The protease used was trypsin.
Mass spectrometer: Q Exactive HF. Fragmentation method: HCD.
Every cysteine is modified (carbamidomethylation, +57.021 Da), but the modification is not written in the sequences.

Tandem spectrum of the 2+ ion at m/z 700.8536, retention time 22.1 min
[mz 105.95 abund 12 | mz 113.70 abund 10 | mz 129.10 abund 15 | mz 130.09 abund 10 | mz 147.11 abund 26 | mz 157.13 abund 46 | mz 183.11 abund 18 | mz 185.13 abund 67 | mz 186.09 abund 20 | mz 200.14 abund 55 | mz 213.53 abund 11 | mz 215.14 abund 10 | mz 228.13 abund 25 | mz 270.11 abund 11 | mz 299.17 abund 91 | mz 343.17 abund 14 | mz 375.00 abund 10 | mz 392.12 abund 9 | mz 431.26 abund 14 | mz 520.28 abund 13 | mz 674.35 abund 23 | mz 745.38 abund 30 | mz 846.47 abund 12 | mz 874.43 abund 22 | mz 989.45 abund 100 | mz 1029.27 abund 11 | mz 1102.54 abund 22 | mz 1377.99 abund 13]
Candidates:
1. LANIDEANENAVK | near certain
Mods: none
Chemical formula: C58H97N17O23
Calculated monoisotopic mass: 1399.6943 Da
Error: -1.2 ppm
Matched intensity: 79%
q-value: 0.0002
Specificity: one end was not made by the enzyme
Peaks accounted for: y1-H2O = 129.10, y1-NH3 = 130.09, y1 = 147.11, a2 = 157.13, b2 = 185.13, int. AN = 186.09, int. NI-CO = 200.14, int. NI = 228.13, b3 = 299.17, y4 = 431.26, y6 = 674.35, y7 = 745.38, y8 = 874.43, y9 = 989.45, y10 = 1102.54